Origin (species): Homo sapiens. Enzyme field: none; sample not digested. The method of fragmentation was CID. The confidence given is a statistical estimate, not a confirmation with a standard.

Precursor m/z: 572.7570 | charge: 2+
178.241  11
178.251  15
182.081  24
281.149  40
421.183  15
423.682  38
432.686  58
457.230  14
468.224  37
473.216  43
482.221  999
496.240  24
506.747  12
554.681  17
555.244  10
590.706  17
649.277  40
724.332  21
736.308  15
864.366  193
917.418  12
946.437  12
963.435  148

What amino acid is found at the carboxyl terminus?
Tyrosine, symbol Y.

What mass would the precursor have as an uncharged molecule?
Evaluating 2 × (m/z − 1.00728) gives 1143.499 Da.

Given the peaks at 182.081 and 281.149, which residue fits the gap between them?
The spacing of 99.068 matches valine (V), whose residue mass is 99.068.

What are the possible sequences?
  HPDAPMSQVY, 0.99

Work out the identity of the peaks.
182.081: y1, 281.149: y2, 421.183: b4, 423.682: b8-H2O^2, 432.686: b8^2, 473.216: b9-H2O^2, 482.221: b9^2, 496.240: y4, 649.277: b6, 724.332: y6, 736.308: b7, 864.366: b8, 963.435: b9

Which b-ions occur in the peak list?
b4, b6, b7, b8 and b9.